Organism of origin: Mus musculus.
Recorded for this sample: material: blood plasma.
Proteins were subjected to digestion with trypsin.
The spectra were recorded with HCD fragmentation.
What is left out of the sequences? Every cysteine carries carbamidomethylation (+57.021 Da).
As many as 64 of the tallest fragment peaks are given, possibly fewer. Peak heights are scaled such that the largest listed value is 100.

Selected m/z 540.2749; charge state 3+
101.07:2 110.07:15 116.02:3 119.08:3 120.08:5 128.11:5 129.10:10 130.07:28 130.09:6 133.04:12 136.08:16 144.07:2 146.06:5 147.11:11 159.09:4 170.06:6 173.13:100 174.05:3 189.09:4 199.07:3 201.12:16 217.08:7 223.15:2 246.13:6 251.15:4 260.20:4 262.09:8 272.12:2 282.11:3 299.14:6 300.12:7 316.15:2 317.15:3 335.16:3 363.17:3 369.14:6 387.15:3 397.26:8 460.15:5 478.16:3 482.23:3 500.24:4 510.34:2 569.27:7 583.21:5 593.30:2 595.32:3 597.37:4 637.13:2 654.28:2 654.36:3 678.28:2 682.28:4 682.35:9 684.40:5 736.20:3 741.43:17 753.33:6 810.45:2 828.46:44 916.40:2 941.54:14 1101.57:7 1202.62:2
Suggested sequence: SIDTTCISGSSLHIK
Posterior probability: 99%
Modifications: only the fixed ones | Calculated monoisotopic mass: 1617.8032 Da | Precursor mass error: -0.2 ppm | From protein: Murinoglobulin-1 (Mug1, P28665) | Precursor neutral mass: 1617.803 Da | Specificity: one end was not made by the enzyme
Ions assigned: y1 +K = 147.11, y2 +I = 260.20, y3 +H = 397.26, y4 +L = 510.34, y5 +S = 597.37, y6 +S = 684.40, y7 +G = 741.43, y8 +S = 828.46, y9 +I = 941.54, y10 +C = 1101.57, y11 +T = 1202.62, b2 +SI = 201.12, b3 +D = 316.15, b6 +TTC = 678.28, y1-H2O = 129.10, y1-NH3 = 130.09, y8-H2O = 810.45, y11-NH3++ = 593.30, b5-H2O = 500.24, a2 = 173.13, int. DT-CO = 189.09, int. DT-H2O = 199.07, int. DT = 217.08, int. LH-CO = 223.15, int. LH = 251.15, int. TC = 262.09, int. DTTC = 478.16, H immonium = 110.07, C(cam) immonium = 133.04